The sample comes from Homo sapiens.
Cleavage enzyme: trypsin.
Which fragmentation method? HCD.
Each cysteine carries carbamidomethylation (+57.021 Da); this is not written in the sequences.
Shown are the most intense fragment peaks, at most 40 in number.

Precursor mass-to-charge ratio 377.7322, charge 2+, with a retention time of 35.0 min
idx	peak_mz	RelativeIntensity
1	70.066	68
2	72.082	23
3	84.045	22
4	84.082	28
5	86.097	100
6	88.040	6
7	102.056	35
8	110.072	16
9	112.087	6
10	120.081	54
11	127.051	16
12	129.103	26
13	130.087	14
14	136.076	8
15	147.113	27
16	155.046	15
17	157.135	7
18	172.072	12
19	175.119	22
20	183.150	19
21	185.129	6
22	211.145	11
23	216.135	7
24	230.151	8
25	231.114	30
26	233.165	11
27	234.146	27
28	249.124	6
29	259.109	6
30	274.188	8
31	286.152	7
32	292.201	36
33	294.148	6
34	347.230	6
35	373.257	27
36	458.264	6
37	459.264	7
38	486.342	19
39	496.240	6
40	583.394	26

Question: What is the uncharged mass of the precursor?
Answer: A neutral mass of 753.450 Da follows from (m/z − 1.00728) × 2.

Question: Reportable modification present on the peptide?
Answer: The answer is no.

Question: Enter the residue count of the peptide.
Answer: The peptide has 7 residues.

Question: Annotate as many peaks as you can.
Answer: 175.119 is y1, 274.188 is y2, 373.257 is y3, 486.342 is y4, 583.394 is y5, 292.201 is y5(2+), 172.072 is b2, 155.046 is b2-17, 183.150 is int. PL-28, 211.145 is int. PL, 70.066 is P immonium, 72.082 is V immonium, 86.097 is L/I immonium, 112.087 is R-17 immonium

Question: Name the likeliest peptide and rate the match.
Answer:
1. GNPLVVR (98%)

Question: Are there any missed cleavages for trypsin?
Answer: Missed cleavages: none.

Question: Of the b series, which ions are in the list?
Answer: b2.